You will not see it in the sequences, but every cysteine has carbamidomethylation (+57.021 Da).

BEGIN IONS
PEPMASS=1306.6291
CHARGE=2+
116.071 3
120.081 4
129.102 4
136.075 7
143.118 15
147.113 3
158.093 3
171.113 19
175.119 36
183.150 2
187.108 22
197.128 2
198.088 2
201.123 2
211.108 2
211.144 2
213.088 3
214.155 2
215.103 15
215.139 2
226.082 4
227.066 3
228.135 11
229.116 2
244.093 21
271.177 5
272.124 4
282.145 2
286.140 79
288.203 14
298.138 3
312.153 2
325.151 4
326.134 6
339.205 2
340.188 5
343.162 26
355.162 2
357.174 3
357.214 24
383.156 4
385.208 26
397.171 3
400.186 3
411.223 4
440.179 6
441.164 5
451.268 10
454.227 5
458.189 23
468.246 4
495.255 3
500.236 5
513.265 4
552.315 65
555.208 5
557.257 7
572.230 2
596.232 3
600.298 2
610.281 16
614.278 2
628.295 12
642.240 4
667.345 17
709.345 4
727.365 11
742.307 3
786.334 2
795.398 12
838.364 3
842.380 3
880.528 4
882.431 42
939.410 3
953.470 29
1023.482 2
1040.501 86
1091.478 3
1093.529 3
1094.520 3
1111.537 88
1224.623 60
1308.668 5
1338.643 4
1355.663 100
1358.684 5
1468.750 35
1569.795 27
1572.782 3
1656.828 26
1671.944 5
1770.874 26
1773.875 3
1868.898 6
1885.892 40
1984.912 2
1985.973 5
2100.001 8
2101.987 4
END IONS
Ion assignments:
y1: 175.119
y2: 288.203
y3: 451.268
y4: 552.315
y5: 667.345
y6: 795.398
y7: 882.431
y8: 953.470
y9: 1040.501
y10: 1111.537
y11: 1224.623
y12: 1355.663
y13: 1468.750
y14: 1569.795
y15: 1656.828
y16: 1770.874
y17: 1885.892
y19: 2100.001
b2: 171.113
b3: 286.140
b4: 385.208
b5: 513.265
b6: 628.295
b7: 727.365
y1-NH3: 158.093
y2-NH3: 271.177
y9-NH3: 1023.482
y10-H2O: 1093.529
y10-NH3: 1094.520
y12-NH3: 1338.643
b5-H2O: 495.255
b6-H2O: 610.281
b9-NH3: 939.410
a2: 143.118
a4: 357.214
a6: 600.298
internal DV-CO: 187.108
internal TI-H2O: 197.128
internal LD-CO: 201.123
internal DV: 215.103
internal TI: 215.139
internal VQ: 228.135
internal LD: 229.116
internal QD: 244.093
internal DVQ: 343.162
internal DVQD: 458.189
imm Y: 136.075
Possible peptides:
1. GLDVQDVDNSTIMLASASQDTYIR (very strong)
Formula: C109H178N30O42S
Monoisotopic mass: 2611.2436 Da
Mass error: +0.0 ppm
Bonds covered: 22 of 23
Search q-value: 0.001
Measured neutral mass: 2611.244 Da
Order not shown by the fragments: G1-L2

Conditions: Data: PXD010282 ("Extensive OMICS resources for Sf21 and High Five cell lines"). Species listed for the study: Spodoptera frugiperda and Trichoplusia ni. Experimental condition: strain: Sf21; material: cells; extract: tryptic peptides, high pH reversed-phase prefractionated; method: MaxQuant Andromeda peak list, HCD FTMS. The protein sample was treated with trypsin for digestion. The peak lists were processed by MaxQuant, which moves fragments of known charge to their 1+ m/z.